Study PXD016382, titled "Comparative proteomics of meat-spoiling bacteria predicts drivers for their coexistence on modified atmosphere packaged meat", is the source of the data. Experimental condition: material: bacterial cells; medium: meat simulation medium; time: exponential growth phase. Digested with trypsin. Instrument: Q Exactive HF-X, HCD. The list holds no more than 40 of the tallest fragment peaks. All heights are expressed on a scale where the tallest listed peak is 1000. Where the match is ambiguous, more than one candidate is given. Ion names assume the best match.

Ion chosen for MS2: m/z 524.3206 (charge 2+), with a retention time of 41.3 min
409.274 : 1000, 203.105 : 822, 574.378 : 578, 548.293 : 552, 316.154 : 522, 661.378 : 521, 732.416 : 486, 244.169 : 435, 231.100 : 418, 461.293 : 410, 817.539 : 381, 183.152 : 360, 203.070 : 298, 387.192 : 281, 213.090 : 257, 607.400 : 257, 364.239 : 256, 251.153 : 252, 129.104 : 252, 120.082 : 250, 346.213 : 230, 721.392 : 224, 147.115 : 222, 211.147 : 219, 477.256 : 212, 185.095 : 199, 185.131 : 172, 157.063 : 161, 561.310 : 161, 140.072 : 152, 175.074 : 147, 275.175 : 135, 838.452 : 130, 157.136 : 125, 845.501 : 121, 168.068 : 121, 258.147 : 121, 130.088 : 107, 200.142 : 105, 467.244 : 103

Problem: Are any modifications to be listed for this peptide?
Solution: No modifications to list.

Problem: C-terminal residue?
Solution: K, that is, lysine.

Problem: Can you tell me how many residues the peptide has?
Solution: 9 residues.

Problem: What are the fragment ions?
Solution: 129.104 y1-H2O | 130.088 y1-NH3 | 147.115 y1 | 203.105 a2 | 213.090 b2-H2O | 231.100 b2 | 244.169 y2 | 364.239 int. IIH | 409.274 y7++ | 461.293 int. PIIH | 574.378 int. PIIHI | 607.400 y5 | 817.539 y7

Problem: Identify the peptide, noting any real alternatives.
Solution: TEPIIHIPK 0.99
Probable co-eluting peptide: SDLAIAMAQK, 2+, precursor 524.28. Ions: 203.070 b2 | 275.175 y2 | 316.154 b3 | 346.213 y3 | 387.192 b4 | 477.256 y4 | 548.293 y5 | 661.378 y6 | 732.416 y7 | 845.501 y8